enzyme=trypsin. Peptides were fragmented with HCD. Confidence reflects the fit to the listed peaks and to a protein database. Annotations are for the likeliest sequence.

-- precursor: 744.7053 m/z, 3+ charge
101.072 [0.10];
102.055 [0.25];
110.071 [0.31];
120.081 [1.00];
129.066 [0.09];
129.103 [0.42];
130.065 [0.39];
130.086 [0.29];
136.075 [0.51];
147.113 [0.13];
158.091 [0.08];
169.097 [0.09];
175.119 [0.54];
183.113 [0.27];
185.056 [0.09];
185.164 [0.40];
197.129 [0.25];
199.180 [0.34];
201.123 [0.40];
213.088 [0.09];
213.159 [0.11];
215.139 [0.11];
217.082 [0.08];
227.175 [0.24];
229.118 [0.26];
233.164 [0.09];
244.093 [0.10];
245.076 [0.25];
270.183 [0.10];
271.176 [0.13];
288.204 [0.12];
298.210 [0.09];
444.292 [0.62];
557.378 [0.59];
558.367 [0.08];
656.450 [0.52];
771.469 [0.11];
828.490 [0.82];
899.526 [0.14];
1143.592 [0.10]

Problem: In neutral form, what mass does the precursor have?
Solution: Taking the proton mass 1.00728 off the m/z and then multiplying by 3 gives 2231.094 Da.

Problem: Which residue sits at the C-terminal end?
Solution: Arginine, symbol R.

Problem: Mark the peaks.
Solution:
101.07 → AG-CO internal
102.06 → imm E
129.07 → AG internal
158.09 → y1-NH3
175.12 → y1
185.16 → VI-CO internal
199.18 → a2
201.12 → LD-CO internal
213.16 → VI internal
217.08 → DE-CO internal
227.18 → b2
229.12 → LD internal
244.09 → AGD internal
245.08 → DE internal
270.18 → VIG internal
271.18 → y2-NH3
288.20 → y2
298.21 → b3
444.29 → y4
557.38 → y5
656.45 → y6
771.47 → y7
828.49 → y8
899.53 → y9
1143.59 → y11

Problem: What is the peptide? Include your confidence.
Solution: ILATEGDM[Oxidation]ELDEAGDVIGVLR
Certainty: confident
Runners-up: none found